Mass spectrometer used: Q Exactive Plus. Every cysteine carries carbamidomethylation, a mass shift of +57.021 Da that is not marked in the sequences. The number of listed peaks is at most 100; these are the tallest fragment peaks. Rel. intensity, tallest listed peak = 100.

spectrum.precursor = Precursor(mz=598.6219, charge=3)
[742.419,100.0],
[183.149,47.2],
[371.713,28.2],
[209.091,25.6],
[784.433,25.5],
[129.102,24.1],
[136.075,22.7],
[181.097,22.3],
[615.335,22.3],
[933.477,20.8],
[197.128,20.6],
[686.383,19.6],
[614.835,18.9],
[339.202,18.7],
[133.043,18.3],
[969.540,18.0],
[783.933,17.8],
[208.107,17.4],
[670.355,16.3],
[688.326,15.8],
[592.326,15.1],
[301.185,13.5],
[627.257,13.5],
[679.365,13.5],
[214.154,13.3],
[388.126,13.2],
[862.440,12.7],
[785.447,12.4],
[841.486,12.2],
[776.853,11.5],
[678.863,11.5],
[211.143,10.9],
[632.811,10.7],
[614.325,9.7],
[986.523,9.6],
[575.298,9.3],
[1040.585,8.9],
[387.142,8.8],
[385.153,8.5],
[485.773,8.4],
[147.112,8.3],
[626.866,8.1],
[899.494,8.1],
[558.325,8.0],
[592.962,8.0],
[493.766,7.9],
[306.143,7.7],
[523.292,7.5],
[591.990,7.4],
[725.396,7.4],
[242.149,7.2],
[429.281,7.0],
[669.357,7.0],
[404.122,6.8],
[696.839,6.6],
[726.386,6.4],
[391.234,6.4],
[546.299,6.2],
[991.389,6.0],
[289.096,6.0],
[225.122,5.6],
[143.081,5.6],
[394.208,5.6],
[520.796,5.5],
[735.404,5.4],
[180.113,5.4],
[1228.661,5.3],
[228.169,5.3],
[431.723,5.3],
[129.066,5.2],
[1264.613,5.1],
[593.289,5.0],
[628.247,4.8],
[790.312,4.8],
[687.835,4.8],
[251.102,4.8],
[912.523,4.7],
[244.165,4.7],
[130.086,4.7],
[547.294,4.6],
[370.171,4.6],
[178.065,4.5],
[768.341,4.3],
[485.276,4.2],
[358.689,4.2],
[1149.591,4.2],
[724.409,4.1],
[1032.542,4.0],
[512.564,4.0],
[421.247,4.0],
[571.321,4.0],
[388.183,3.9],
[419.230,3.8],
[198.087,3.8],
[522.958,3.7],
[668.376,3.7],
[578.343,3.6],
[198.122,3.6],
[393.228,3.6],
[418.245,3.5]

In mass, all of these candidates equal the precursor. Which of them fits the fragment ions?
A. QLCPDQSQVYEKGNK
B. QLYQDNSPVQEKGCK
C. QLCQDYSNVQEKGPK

C, that is, QLCQDYSNVQEKGPK. Count the b and y ions that match: 6 for A, 4 for B and 18 for C.

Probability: 99%
Identified fragments: y1 147.112; y2 244.165; y3 301.185; y4 429.281; y5 558.325; y6 686.383; y7 785.447; y7++ 393.228; y8 899.494; y9 986.523; y9++ 493.766; y10 1149.591; y10++ 575.298; y11 1264.613; y11++ 632.811; y12++ 696.839; y13++ 776.853; b2 242.149; y1-H2O 129.102; y1-NH3 130.086; y6-H2O 668.376; y6-NH3 669.357; y12-H2O++ 687.835; y12-NH3++ 688.326; y13-NH3++ 768.341; b2-NH3 225.122; b3-NH3 385.153; b5-H2O 627.257; b6-H2O 790.312; b8-H2O 991.389; a2 214.154; int(CQD) 404.122; int(VQEK) 485.276; C(cam) immonium 133.043; Y immonium 136.075